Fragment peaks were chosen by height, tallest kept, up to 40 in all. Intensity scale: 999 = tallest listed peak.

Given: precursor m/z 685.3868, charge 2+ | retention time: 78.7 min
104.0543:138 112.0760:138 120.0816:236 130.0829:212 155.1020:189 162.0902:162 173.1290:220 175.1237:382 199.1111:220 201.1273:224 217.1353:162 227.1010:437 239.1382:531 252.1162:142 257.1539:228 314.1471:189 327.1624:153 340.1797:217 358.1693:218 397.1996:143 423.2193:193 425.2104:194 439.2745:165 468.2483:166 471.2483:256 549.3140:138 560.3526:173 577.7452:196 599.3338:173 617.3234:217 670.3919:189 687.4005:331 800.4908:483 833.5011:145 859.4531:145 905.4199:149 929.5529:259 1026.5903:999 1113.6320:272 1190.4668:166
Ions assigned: 800.49 = y7+, 929.55 = y8+, 1026.59 = y9+, 1113.63 = y10+, 257.15 = b2+, 670.39 = y6-NH3+, 239.14 = b2-H2O+, 423.22 = b4-H2O+, 468.25 = int. PELQ
Top candidate: [Acetyl]-TLSPELQALTVR
Confidence in the match: 90%
PTMs: acetylation on the N-terminus; Molecular formula: C60H104N16O20; Calculated mass: 1368.7613 Da; Mass error: -1.6 ppm; Matched intensity: 35%; Bond coverage: 4 of 11; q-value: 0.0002; Protein: Transketolase (cgR_1624, A0AB72VB50); Protein positions: 2-13; Protein's organism: Corynebacterium glutamicum; Precursor neutral mass: 1368.759 Da

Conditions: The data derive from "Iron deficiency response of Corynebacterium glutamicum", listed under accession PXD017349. This one is from Corynebacterium glutamicum ATCC 13032. Recorded for this sample: strain: ATCC 13032; genotype: wild type; material: cells; medium: glucose minimal medium; time: late exponential phase; treatment: regular iron; dose: 36 µM iron. The proteins underwent trypsin digestion. Instrument = TripleTOF 6600.